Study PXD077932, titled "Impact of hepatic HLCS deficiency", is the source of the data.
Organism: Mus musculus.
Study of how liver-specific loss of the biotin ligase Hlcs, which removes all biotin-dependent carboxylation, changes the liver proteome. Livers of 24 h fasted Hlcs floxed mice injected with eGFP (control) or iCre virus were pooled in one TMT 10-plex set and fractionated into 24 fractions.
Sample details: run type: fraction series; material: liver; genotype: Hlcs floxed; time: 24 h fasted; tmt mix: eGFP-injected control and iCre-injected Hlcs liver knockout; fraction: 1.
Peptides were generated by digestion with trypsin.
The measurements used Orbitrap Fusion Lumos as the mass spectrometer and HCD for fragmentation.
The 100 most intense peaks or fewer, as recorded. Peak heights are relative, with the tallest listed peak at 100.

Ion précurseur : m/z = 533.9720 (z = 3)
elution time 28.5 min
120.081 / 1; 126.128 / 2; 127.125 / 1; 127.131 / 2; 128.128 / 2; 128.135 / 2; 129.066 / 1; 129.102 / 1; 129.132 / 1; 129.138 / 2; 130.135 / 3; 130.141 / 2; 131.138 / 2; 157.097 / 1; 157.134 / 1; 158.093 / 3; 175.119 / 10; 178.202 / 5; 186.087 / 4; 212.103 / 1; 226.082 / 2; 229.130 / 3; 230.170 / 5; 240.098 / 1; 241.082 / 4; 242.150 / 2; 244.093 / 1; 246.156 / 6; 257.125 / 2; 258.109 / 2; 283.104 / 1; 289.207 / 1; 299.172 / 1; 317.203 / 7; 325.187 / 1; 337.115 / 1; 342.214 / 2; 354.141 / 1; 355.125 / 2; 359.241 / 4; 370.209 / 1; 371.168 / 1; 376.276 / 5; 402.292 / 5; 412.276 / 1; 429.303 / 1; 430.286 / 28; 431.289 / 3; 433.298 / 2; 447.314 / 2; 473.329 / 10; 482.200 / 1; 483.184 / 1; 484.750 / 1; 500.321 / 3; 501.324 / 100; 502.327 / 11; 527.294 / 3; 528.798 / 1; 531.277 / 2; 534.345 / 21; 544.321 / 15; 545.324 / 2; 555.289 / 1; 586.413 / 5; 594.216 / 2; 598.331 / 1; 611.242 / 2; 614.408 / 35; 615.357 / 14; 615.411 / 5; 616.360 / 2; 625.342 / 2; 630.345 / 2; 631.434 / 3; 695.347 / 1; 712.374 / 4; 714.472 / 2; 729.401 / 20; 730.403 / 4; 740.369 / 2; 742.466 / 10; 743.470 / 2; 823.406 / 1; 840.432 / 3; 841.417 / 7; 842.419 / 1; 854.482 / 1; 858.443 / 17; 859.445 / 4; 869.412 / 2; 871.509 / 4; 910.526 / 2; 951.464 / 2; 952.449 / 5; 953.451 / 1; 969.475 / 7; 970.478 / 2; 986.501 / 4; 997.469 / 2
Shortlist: {"(+229.16)-SLAIQENANALAR": 0.99}
Formula: C65[13C]4H119N20[15N]O22
Precursor error: -0.1 ppm
Share of listed intensity explained: 82%
From protein: Fructose-bisphosphate aldolase B (Aldob, Q91Y97)
Protein's organism: Mus musculus
Observed mass: 1598.894 Da
Specificity: one end was not made by the enzyme
Peak assignments:
ion	m/z
reporter	126.128
reporter	127.125
reporter	127.131
reporter	128.128
reporter	128.135
reporter	129.132
reporter	129.138
reporter	130.135
reporter	130.141
reporter	131.138
y1-NH3	158.093
y1	175.119
int(NA)	186.087
int(EN-H2O)	226.082
y2-NH3	229.130
cleaved tag	230.170
int(QE-H2O)	240.098
int(IQ)	242.150
int(EN)	244.093
y2	246.156
int(ANA)	257.125
int(QE)	258.109
a1	289.207
int(NAL)	299.172
b1	317.203
y3-NH3	342.214
y3	359.241
int(ANAL)	370.209
int(NANA)	371.168
a2	402.292
b2-H2O	412.276
b2	430.286
b2 isotope	431.289
a3	473.329
y9-H2O^2	484.750
b3	501.324
b3 isotope	502.327
y5-NH3	527.294
y5	544.321
y5 isotope	545.324
a4	586.413
y6-NH3	598.331
b4	614.408
y6	615.357
b4 isotope	615.411
y6 isotope	616.360
y7-NH3	712.374
a5	714.472
y7	729.401
y7 isotope	730.403
b5	742.466
b5 isotope	743.470
y8-H2O	840.432
y8-NH3	841.417
y8-NH3 isotope	842.419
b6-NH3	854.482
y8	858.443
y8 isotope	859.445
b6	871.509
y9-NH3	969.475
y9-NH3 isotope	970.478
y9	986.501